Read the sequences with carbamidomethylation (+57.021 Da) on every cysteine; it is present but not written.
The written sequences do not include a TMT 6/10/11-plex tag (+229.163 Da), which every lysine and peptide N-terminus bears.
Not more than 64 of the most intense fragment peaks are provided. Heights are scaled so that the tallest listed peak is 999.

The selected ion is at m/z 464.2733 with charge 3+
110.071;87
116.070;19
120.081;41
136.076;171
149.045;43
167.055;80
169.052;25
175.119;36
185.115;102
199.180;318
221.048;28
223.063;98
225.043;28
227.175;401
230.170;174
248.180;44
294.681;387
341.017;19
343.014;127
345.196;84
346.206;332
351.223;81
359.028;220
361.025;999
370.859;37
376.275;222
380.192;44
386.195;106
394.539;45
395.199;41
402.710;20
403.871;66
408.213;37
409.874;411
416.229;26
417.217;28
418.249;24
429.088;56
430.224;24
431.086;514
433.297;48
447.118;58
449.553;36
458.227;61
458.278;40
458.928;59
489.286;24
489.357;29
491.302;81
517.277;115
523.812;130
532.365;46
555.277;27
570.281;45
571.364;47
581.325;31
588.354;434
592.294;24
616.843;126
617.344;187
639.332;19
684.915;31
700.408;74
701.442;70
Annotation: none
Candidate: not identified

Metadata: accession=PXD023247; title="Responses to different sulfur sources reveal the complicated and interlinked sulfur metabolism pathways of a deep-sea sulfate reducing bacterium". Sample species: Oceanidesulfovibrio marinus. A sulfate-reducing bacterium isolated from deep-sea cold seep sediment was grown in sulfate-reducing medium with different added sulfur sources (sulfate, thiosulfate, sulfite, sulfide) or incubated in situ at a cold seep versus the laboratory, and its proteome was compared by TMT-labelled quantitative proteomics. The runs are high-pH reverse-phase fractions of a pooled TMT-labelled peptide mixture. Sample conditions: run type: fraction series; strain: CS1; material: cells. The peptides come from proteins digested with trypsin. Measured on Q Exactive Plus (HCD).